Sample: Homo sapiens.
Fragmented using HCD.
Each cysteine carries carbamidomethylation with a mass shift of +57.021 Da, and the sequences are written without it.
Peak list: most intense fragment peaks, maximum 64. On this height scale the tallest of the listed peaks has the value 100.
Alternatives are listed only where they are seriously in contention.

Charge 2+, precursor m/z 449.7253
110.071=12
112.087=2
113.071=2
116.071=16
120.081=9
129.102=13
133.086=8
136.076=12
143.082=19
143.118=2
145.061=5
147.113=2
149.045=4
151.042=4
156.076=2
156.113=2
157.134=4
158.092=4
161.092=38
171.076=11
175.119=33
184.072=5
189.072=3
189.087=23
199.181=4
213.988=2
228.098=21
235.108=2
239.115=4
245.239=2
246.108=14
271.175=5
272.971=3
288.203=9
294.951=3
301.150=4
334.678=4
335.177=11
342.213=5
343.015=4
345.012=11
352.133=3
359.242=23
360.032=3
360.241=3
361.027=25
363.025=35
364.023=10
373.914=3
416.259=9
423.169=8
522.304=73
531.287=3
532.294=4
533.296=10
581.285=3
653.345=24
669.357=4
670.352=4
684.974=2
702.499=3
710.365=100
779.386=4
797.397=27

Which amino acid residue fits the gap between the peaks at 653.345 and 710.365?
gap=57.020; residue=glycine (G); residue mass=57.021

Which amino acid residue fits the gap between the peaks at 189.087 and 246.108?
A difference of 57.021 is observed; it matches glycine (G), residue mass 57.021.

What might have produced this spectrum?
TSGMYAIR
Confidence: 0.99

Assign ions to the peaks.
{"112.09": "imm(R-17)", "136.08": "imm(Y)", "145.06": "internal SG", "158.09": "y1-17", "161.09": "a2", "171.08": "b2-18", "175.12": "y1", "189.09": "b2", "228.10": "b3-18", "235.11": "internal YA", "246.11": "b3", "271.18": "y2-17", "288.20": "y2", "342.21": "y3-17", "352.13": "internal GMY", "359.24": "y3", "423.17": "internal GMYA", "522.30": "y4", "653.35": "y5", "710.37": "y6", "779.39": "y7-18", "797.40": "y7"}

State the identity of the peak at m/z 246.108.
The ion at m/z 246.108 is b3, corresponding to the first 3 residues (TSG), charge 1+.

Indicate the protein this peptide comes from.
Angiopoietin-related protein 3 (ANGPTL3, Q9Y5C1), residues 256 to 263.

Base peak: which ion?
The signal at m/z 710.365 corresponds to y6, namely the last 6 residues (GMYAIR), charge 1+.

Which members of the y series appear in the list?
y1, y2, y3, y4, y5, y6 and y7.